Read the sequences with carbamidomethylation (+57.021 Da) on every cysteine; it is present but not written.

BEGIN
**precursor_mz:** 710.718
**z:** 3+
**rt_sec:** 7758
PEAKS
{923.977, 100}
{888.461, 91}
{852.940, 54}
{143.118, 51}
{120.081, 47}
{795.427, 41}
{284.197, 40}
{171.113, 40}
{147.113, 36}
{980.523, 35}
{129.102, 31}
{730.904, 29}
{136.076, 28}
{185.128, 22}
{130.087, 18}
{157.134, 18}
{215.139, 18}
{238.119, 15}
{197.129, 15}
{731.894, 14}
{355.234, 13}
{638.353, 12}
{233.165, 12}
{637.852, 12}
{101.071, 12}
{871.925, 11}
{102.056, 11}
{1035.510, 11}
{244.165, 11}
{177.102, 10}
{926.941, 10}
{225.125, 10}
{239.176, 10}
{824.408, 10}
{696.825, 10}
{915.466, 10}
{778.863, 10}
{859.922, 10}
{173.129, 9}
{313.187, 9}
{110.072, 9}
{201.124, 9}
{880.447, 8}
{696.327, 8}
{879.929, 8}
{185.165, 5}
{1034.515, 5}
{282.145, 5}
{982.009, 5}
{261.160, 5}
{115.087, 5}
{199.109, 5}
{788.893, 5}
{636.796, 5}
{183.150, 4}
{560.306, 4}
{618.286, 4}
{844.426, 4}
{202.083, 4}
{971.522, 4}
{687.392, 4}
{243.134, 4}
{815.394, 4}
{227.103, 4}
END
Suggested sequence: GILAADESVGTMGN[Deamidated]RLQRIK, 55%; else GILAADESVGTMGNRLQ[Deamidated]RIK, 30%
Positional isomers that this scan does not fully resolve.
Organism: Homo sapiens
Annotated peaks for the first candidate: 101.07 imm. Q, 102.06 imm. E, 129.10 y(1)-H2O, 130.09 y(1)-NH3, 143.12 a(2), 147.11 y(1), 157.13 internal-LA-CO, 171.11 b(2), 185.13 internal-LA, 284.20 b(3), 355.23 b(4), 637.85 y(11)^2, 638.35 y(11)^2 iso1, 687.39 y(12)^2, 730.90 y(13)^2, 795.43 y(14)^2, 844.43 y(15)-NH3^2, 852.94 y(15)^2, 888.46 y(16)^2, 915.47 y(17)-NH3^2, 923.98 y(17)^2, 971.52 y(18)-H2O^2, 980.52 y(18)^2

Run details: The sample under study is from Homo sapiens. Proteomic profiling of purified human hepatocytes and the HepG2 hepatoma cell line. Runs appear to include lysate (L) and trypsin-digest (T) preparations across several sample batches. Conditions of this sample: method: Q Exactive, LC-MS/MS. Digestion enzyme: trypsin. Fragmentation method: HCD.